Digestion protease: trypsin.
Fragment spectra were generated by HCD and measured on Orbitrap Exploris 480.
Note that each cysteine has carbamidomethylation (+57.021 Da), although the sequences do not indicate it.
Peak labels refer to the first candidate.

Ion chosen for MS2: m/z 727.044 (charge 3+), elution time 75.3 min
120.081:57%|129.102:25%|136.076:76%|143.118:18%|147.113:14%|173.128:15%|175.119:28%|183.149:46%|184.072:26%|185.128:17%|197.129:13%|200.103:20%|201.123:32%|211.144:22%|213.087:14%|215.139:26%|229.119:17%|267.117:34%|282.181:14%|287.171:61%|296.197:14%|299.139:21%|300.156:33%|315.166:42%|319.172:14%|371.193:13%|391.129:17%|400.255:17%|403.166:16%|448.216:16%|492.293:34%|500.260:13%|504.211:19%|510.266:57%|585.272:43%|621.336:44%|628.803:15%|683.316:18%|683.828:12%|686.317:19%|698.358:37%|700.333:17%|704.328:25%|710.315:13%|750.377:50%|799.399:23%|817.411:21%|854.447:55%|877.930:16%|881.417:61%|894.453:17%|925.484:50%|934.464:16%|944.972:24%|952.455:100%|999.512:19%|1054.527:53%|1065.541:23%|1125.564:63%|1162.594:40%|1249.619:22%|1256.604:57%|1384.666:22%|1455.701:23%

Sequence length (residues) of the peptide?
Peptide length = 19 residues.

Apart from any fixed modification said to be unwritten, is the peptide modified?
None to report.

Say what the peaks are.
[(120.081, "Imm-F"), (173.128, "a(2)"), (201.123, "b(2)"), (282.181, "internal PIA"), (296.197, "b(3)-H2O"), (300.156, "internal EGL"), (391.129, "internal TCE"), (403.166, "internal CEI"), (492.293, "y(4)"), (504.211, "internal ITCE"), (621.336, "y(5)"), (686.317, "b(6)-H2O"), (704.328, "b(6)"), (750.377, "y(6)"), (799.399, "b(7)-H2O"), (817.411, "b(7)"), (881.417, "y(7)"), (952.455, "y(8)"), (999.512, "b(9)-H2O"), (1065.541, "y(9)"), (1162.594, "y(10)"), (1249.619, "y(11)")]

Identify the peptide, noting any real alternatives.
1. VTITCEIISPIAMEEGLRF: high, 99%

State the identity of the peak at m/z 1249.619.
The peak at m/z 1249.619 is assigned to y(11), which represents the last 11 residues (SPIAMEEGLRF), charge 1+.

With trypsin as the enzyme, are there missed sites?
1 found, after R18.

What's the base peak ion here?
The peak at m/z 952.455 belongs to y(8), i.e. the last 8 residues (AMEEGLRF), charge 1+.

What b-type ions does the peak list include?
b2, b6 and b7.